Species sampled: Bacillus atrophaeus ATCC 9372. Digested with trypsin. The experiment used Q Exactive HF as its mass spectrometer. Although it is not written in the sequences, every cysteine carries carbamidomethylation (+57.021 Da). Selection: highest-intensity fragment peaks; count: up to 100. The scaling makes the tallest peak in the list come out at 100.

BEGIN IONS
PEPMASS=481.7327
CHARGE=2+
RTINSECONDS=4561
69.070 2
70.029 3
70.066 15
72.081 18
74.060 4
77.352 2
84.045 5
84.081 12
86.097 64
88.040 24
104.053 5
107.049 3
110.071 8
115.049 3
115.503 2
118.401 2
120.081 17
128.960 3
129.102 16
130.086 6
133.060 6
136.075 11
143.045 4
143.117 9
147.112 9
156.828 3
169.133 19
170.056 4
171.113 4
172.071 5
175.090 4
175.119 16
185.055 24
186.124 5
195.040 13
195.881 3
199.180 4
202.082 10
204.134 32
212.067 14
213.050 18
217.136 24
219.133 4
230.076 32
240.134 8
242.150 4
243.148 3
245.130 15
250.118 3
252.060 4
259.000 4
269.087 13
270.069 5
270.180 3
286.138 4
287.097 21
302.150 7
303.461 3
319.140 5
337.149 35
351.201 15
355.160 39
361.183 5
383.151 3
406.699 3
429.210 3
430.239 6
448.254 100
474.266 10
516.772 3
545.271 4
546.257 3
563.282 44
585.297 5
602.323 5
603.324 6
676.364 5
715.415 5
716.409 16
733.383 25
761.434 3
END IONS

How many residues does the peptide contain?
Residues: 9.

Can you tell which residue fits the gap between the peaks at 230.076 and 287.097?
They sit 57.021 apart, and that matches glycine (G) (residue mass 57.021).

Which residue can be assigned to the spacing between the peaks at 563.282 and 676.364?
Here the gap is 113.082, a match for leucine or isoleucine (L/I) with its residue mass of 113.084.

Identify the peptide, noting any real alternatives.
DNGIDPFGK (high)

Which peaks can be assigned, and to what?
147.112 [y1], 204.134 [y2], 351.201 [y3], 448.254 [y4], 563.282 [y5], 676.364 [y6], 733.383 [y7], 230.076 [b2], 287.097 [b3], 129.102 [y1-H2O], 130.086 [y1-NH3], 186.124 [y2-H2O], 545.271 [y5-H2O], 546.257 [y5-NH3], 212.067 [b2-H2O], 213.050 [b2-NH3], 269.087 [b3-H2O], 270.069 [b3-NH3], 383.151 [b4-NH3], 88.040 [a1], 202.082 [a2], 143.117 [int(GI-CO)], 171.113 [int(GI)], 172.071 [int(NG)], 245.130 [int(PF)], 286.138 [int(GID)], 302.150 [int(PFG)], 70.066 [P immonium], 84.081 [K-NH3 immonium], 86.097 [L/I immonium], 120.081 [F immonium]

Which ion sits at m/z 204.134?
The peak at m/z 204.134 is the ion y2, which here means the last 2 residues (GK), charge 1+.

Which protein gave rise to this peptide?
Lysine--tRNA ligase (lysS, A0ABN3ZEX4), residues 27 to 35.

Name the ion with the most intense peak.
Identity of m/z 448.254: y4 - the last 4 residues (PFGK), charge 1+.

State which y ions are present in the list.
y1, y2, y3, y4, y5, y6 and y7.